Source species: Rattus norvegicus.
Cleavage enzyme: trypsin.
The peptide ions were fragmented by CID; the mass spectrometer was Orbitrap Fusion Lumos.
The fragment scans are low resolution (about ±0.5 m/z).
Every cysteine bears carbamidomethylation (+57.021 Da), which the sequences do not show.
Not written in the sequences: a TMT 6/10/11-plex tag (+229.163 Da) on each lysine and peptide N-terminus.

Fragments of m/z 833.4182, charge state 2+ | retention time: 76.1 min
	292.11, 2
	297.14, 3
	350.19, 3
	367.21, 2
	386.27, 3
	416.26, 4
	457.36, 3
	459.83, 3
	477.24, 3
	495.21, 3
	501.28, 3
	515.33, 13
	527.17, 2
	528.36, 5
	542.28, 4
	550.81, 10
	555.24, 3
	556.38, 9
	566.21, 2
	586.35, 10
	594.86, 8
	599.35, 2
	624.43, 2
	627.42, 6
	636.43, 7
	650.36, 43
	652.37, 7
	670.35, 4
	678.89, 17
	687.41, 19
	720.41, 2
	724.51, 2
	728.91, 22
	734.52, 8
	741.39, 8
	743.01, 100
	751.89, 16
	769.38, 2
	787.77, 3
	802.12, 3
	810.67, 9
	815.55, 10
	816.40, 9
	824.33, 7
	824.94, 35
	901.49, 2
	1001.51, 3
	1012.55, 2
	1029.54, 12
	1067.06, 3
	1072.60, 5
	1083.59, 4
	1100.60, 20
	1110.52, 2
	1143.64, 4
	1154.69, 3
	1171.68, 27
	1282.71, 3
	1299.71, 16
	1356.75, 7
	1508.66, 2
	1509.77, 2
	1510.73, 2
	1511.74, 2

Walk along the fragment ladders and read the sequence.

Since the precursor at m/z 833.4182 has charge 2+, its neutral mass is 1664.822 Da.

From the C-terminus, the y series, with water plus one proton (19.018) as its origin:
y(n) 367.21: +348.19 = an unread stretch
y(n) 495.21: +128.00 = Q
y(n) 566.21: +71.00 = A
y(n) 1110.52: +544.31 = an unread stretch
Step from the final y ion to the whole peptide (MH+): 555.31 = tentatively Y + Y, after taking off the terminal +229.16

b ions, from the N-terminus, starting at a proton (1.007):
b1 386.27: +385.26 = R with the terminal +229.16
b2 457.36: +71.09 = A
b3 556.38: +99.02 = V
b4 627.42: +71.04 = A
b5 741.39: +113.97 = N
b6 901.49: +160.10 = C(+57.02)
b7 1029.54: +128.05 = Q
b8 1100.60: +71.06 = A
b9 1171.68: +71.08 = A
b10 1299.71: +128.03 = Q
b11 1356.75: +57.04 = G
MH+ - H2O - last b ion: 291.07 = possibly C(+57.02) + M, or Q + Y

Putting the steps together: RAVANCQAAQG[291.07 Da]. This is not a full sequence.

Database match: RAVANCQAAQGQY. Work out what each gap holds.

Gap 291.07 -> QY (291.122)
Whole peptide: calculated 1664.826 Da, measured 1664.822.

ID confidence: 99%
Peaks accounted for: {"y2-H2O": 292.11, "y3-NH3": 350.19, "y3": 367.21, "b1": 386.27, "b2": 457.36, "y4-H2O": 477.24, "y4": 495.21, "b7++": 515.33, "a3": 528.36, "b8++": 550.81, "b3": 556.38, "y5": 566.21, "b9++": 586.35, "a4": 599.35, "b4": 627.42, "b10++": 650.36, "b11++": 678.89, "b5-NH3": 724.51, "b5": 741.39, "b12++": 743.01, "b6": 901.49, "b7-NH3": 1012.55, "b7": 1029.54, "a8": 1072.60, "b8-NH3": 1083.59, "b8": 1100.60, "y10": 1110.52, "a9": 1143.64, "b9-NH3": 1154.69, "b9": 1171.68, "b10-NH3": 1282.71, "b10": 1299.71, "b11": 1356.75}